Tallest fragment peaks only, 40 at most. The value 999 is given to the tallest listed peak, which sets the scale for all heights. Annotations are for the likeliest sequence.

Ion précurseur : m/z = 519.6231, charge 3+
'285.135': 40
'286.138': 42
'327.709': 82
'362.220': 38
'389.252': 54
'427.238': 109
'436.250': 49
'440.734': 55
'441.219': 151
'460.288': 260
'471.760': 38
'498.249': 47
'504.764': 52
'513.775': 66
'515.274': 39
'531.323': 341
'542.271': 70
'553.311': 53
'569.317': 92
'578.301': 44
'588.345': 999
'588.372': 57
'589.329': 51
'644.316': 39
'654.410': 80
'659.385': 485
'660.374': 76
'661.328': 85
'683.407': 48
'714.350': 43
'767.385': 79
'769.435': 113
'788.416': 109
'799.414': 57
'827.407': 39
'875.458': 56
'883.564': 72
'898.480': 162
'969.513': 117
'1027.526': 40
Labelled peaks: 389.25 [y3], 460.29 [y4], 531.32 [y5], 588.35 [y6], 659.39 [y7], 788.42 [y8], 875.46 [y9], 569.32 [b5], 769.44 [b7], 898.48 [b8], 969.51 [b9], 513.78 [b10(2+)], 440.73 [b8-H2O(2+)], 504.76 [b10-H2O(2+)], 285.14 [int HF]
First choice: VKHFGLSEAGAATIR - 0.99
Modifications: none; Formula: C69H113N21O20; Backbone bonds with an ion: 8 of 14; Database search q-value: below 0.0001; Protein: Aldo/keto reductase family protein (CCNA_03097, A0A0H3CCD3); Precursor neutral mass: 1555.847 Da

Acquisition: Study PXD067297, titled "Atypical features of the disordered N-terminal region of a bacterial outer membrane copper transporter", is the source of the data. The biological material was derived from Caulobacter vibrioides NA1000. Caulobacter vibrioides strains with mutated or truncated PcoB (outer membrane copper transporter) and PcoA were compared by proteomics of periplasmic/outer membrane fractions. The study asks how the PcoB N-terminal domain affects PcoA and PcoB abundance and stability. Conditions of this sample: strain: NA1000; medium: PYE. The protease here was trypsin. Measured on timsTOF Pro.